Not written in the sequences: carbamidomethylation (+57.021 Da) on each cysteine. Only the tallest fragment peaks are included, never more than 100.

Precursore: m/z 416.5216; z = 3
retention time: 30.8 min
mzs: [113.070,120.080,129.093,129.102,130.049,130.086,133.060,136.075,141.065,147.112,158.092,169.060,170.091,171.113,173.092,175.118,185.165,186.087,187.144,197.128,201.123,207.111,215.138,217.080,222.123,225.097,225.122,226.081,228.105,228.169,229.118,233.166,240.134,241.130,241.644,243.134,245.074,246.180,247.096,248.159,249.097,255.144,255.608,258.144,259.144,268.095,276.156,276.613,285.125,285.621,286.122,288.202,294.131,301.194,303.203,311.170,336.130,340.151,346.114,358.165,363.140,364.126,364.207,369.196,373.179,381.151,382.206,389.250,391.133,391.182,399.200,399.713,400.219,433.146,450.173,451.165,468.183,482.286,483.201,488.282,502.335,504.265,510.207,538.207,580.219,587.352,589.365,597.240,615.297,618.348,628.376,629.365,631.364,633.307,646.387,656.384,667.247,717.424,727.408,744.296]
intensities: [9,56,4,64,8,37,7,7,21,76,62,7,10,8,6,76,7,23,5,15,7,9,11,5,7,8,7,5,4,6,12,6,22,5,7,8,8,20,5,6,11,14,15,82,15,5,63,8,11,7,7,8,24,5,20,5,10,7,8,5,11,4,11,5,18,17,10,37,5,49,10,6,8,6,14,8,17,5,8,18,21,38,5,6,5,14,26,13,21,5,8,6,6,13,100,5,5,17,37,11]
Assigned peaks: y1 at 147.112, y2 at 276.156, y3 at 391.182, y4 at 504.265, y5 at 633.307, b3 at 381.151, b4 at 468.183, b6 at 744.296, y1-18 at 129.102, y1-17 at 130.086, y2-18 at 258.144, y5-18 at 615.297, b2-18 at 226.081, b3-18 at 363.140, b3-17 at 364.126, b4-18 at 450.173, b5-18 at 597.240, immonium F at 120.080
Hits:
* DQHSFELDEK, confident
Modifications: none
Theoretical neutral mass: 1246.5466 Da
Intensity explained: 36%
Organism: Homo sapiens
Precursor neutral mass: 1246.543 Da
Residues whose order the peaks leave open: D1-H3

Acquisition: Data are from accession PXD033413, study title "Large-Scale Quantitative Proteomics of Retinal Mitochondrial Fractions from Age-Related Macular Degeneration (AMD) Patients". Organism(s): Homo sapiens. Recorded for this sample: material: retinal pigment epithelium, organelle-enriched fraction; clinical group: early AMD (Minnesota Grading System stage 2). Protease: trypsin. Mass spectrometer used: Orbitrap Fusion Lumos.